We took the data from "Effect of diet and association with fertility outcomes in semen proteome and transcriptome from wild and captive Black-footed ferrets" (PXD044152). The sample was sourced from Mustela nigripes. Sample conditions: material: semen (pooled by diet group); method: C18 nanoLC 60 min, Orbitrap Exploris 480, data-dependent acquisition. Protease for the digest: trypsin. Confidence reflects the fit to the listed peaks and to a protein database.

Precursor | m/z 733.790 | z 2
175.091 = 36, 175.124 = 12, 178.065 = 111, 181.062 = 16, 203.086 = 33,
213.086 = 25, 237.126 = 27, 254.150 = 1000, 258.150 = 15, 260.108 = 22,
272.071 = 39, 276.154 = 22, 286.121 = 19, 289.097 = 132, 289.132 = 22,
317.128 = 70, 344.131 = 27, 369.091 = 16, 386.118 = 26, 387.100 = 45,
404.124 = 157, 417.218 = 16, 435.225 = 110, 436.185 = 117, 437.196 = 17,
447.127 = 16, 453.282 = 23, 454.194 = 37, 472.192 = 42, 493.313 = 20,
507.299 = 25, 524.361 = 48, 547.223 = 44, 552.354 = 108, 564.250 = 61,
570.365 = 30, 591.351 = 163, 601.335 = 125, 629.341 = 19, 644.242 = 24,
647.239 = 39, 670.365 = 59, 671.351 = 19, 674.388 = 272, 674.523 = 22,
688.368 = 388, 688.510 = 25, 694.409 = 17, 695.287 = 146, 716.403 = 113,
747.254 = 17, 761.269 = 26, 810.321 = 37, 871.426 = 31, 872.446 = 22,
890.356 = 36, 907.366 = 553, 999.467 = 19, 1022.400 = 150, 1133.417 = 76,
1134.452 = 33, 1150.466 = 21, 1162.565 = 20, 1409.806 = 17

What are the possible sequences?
{"GVC[+57.0215]QDPDMQC[+57.0215]EK": "99%"}

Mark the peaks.
258.150 -> y2-H2O+, 276.154 -> y2+, 289.132 -> a3+, 317.128 -> b3+, 344.131 -> int PDM, 404.124 -> int C[+57.0215]QD, 436.185 -> y3+, 454.194 -> y7++, 472.192 -> int PDMQ, 547.223 -> y4-NH3+, 564.250 -> y4+, 647.239 -> y10-NH3++, 695.287 -> y5+, 761.269 -> int PDMQC[+57.0215]E, 810.321 -> y6+, 890.356 -> y7-NH3+, 907.366 -> y7+, 1022.400 -> y8+, 1133.417 -> y9-NH3+, 1150.466 -> y9+

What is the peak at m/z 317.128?
The peak at m/z 317.128 comes from b3+, that is, the first 3 residues (GVC), charge 1+.

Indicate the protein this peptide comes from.
A disintegrin and metallopeptidase domain 3 isoform X1 (LOC101687247, A0A8U0MXG9, Mustela putorius), residues 498 to 509; number of other genes with the same peptide: 1.

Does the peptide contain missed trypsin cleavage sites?
Zero.

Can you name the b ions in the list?
b3.